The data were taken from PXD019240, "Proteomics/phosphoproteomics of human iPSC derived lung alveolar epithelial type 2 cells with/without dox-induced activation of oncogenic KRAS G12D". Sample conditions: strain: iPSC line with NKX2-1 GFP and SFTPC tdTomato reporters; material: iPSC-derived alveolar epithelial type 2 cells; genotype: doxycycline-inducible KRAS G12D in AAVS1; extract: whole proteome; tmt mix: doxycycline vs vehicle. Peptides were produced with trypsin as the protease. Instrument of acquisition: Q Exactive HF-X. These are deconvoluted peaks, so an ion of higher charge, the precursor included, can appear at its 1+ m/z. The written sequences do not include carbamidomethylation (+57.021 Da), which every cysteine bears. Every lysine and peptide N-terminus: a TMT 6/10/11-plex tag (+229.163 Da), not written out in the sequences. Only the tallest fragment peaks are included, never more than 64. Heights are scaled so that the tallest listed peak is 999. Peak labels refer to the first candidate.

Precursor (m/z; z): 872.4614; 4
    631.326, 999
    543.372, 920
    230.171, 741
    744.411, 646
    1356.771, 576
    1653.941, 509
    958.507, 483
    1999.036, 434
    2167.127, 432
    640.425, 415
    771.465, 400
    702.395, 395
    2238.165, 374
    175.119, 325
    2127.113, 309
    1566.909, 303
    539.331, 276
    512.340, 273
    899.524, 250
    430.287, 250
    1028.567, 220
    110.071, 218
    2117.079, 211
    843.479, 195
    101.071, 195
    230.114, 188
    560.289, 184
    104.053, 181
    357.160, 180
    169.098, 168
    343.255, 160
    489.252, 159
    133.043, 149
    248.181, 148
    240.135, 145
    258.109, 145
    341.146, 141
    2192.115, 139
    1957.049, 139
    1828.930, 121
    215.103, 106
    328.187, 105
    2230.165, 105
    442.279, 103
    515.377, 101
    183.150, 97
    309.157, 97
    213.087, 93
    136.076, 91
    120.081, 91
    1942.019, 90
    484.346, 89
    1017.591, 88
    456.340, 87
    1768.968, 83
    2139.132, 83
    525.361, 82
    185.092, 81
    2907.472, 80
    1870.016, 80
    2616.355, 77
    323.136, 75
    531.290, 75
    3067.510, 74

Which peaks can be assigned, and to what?
175.119 is y1 +R, 531.290 is y4 +EQV, 1017.591 is y6 +KE, 1356.771 is y9 +PLE, 1566.909 is y11 +PL, 1653.941 is y12 +S, 1768.968 is y13 +D, 1870.016 is y14 +T, 1957.049 is y15 +S, 2117.079 is y16 +C, 2230.165 is y17 +L, 343.255 is b1 +L, 430.287 is b2 +S, 543.372 is b3 +L, 640.425 is b4 +P, 771.465 is b5 +M, 899.524 is b6 +Q, 1028.567 is b7 +E, 525.361 is b3-H2O, 515.377 is a3, 357.160 is internal PMQ, 744.411 is internal KEEQ, 101.071 is Q immonium, 104.053 is M immonium, 133.043 is C(cam) immonium, 230.171 is cleaved tag

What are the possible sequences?
1) LSLPMQETQLCSTDSPLPLEKEEQVR | secure

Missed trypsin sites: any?
Count: 1. Location: after K21.

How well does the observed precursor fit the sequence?
That is an error of +0.4 ppm, since the calculated m/z is 872.4611.

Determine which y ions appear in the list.
y1, y4, y6, y9, y11, y12, y13, y14, y15, y16 and y17.

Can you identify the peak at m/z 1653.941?
The m/z 1653.941 peak is y12, meaning the last 12 residues (SPLPLEKEEQVR), charge 1+.